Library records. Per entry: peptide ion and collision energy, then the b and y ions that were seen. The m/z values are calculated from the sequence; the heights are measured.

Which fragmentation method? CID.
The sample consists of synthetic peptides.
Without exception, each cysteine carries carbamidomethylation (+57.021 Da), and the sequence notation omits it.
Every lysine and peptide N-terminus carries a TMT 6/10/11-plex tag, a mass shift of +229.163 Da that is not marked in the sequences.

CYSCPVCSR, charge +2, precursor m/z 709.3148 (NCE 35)
800.33, 999 b(4)
996.45, 889 b(6)
1028.43, 819 y(8)
865.37, 649 y(7)
618.30, 609 y(5)
390.20, 579 b(1)
640.30, 370 b(3)
553.26, 320 b(2)
778.33, 310 y(6)
1156.48, 290 b(7)
1243.51, 240 b(8)
422.18, 130 y(3)
262.15, 50 y(2)
897.38, 50 b(5)
389.67, 40 y(6)(2+)
521.25, 40 y(4)
514.72, 10 y(8)(2+)

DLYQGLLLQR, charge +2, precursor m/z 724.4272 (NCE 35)
1103.66, 999 y(9)
919.51, 899 b(6)
1032.59, 879 b(7)
990.57, 839 y(8)
345.20, 729 b(1)
806.42, 589 b(5)
699.45, 519 y(6)
827.51, 470 y(7)
1145.68, 460 b(8)
621.34, 420 b(3)
458.28, 410 b(2)
749.40, 390 b(4)
1273.74, 320 b(9)
529.35, 160 y(4)
416.26, 100 y(3)
642.43, 90 y(5)
303.18, 50 y(2)

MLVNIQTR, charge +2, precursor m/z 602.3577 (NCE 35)
687.41, 999 b(4)
843.50, 979 y(7)
730.42, 669 y(6)
800.49, 659 b(5)
361.21, 609 b(1)
474.29, 599 b(2)
573.36, 490 b(3)
928.55, 480 b(6)
631.35, 370 y(5)
1029.60, 240 b(7)
259.16, 110 y(4)(2+)
175.12, 90 y(1)
404.23, 90 y(3)
517.31, 90 y(4)
276.17, 60 y(2)

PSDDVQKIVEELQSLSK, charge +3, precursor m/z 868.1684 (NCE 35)
849.97, 999 b(11)(2+)
1037.61, 769 y(14)(2+)
906.51, 709 b(12)(2+)
663.42, 460 y(4)
644.31, 430 b(4)
980.10, 420 y(13)(2+)
529.28, 410 b(3)
785.45, 410 b(10)(2+)
1014.06, 410 b(14)(2+)
970.54, 400 b(13)(2+)
791.48, 380 y(5)
720.93, 370 b(9)(2+)
614.85, 360 b(7)(2+)
463.31, 340 y(2)
671.39, 310 b(8)(2+)
1114.11, 300 b(16)(2+)
904.57, 280 y(6)
376.28, 270 y(1)
576.39, 230 y(3)
1033.61, 230 y(7)
1261.72, 230 y(9)
1162.65, 190 y(8)
930.56, 90 y(12)(2+)
1070.60, 90 b(15)(2+)
1095.13, 90 y(15)(2+)
1374.80, 80 y(10)
743.38, 70 b(5)
1138.64, 60 y(16)(2+)
414.26, 50 b(2)
687.91, 40 y(10)(2+)
871.44, 40 b(6)
1228.69, 40 b(7)
1341.78, 30 b(8)
1440.85, 20 b(9)
1569.89, 20 b(10)
1698.93, 20 b(11)
631.36, 10 y(9)(2+)
1812.02, 10 b(12)

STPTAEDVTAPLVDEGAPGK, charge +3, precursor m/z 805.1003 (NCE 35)
530.35, 999 y(3)
1202.61, 420 b(10)
606.35, 100 y(10)(2+)
658.41, 100 y(5)
1030.53, 100 b(8)
601.39, 90 y(4)
902.48, 80 y(7)
376.28, 70 y(1)
787.45, 70 y(6)
557.82, 60 y(9)(2+)
1131.57, 60 b(9)
1211.68, 50 y(10)
515.30, 30 b(3)
741.92, 30 y(13)(2+)
418.25, 20 b(2)
641.86, 20 y(11)(2+)
687.39, 20 b(5)
816.43, 20 b(6)
931.46, 20 b(7)
433.30, 10 y(2)
616.35, 10 b(4)
692.39, 10 y(12)(2+)
1001.55, 10 y(8)
1049.05, 10 y(19)(2+)
1412.75, 10 b(12)
1511.82, 10 b(13)